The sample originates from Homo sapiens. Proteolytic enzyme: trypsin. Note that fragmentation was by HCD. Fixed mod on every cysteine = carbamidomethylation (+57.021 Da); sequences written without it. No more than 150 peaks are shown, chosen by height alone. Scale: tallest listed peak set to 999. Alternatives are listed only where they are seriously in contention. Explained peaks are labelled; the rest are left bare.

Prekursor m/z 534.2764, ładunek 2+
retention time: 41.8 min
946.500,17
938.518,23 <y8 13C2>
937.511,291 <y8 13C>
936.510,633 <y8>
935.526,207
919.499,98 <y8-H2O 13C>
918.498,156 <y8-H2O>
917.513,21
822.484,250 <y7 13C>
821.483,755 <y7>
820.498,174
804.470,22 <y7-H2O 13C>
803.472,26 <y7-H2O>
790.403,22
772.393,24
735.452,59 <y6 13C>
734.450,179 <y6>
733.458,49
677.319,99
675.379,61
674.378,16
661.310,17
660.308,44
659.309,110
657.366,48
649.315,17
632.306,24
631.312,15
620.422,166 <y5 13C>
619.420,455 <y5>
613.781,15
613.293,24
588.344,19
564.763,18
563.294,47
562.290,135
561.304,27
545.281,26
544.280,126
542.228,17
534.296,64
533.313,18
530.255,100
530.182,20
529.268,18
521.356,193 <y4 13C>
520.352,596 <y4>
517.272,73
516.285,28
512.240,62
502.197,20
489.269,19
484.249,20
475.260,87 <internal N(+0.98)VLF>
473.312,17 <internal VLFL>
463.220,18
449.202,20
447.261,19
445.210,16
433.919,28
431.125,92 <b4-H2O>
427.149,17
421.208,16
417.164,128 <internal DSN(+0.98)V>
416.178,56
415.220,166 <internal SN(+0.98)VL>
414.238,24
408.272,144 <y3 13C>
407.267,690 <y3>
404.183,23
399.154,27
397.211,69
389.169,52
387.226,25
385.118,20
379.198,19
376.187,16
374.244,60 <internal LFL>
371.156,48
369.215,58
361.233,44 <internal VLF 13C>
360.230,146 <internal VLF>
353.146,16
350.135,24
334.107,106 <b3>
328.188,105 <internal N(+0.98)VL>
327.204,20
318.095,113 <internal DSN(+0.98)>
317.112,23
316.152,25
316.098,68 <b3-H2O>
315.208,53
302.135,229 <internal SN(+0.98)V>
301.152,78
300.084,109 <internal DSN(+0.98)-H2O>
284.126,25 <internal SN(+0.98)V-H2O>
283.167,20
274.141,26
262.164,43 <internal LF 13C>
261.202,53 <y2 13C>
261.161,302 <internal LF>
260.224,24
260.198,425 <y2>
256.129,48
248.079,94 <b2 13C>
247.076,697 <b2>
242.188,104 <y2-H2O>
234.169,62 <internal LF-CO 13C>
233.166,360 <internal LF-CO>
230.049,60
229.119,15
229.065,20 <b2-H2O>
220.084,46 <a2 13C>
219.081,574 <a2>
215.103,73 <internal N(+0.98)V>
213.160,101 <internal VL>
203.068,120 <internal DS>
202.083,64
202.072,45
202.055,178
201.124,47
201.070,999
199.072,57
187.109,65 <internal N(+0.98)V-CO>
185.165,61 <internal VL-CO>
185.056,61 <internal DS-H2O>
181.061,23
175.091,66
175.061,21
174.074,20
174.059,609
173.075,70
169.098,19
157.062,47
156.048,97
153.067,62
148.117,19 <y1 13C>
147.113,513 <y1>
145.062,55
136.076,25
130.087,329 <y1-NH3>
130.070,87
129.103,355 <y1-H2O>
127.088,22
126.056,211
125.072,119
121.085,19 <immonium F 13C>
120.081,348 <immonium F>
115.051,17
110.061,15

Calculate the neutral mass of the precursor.
1066.538 Da, which is the difference m/z − 1.00728 multiplied by 2.

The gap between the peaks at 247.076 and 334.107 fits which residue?
That is a gap of 87.031, so it matches serine (S) (residue mass 87.032).

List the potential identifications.
MDSN(+0.98)VLFLK [confident, 99%]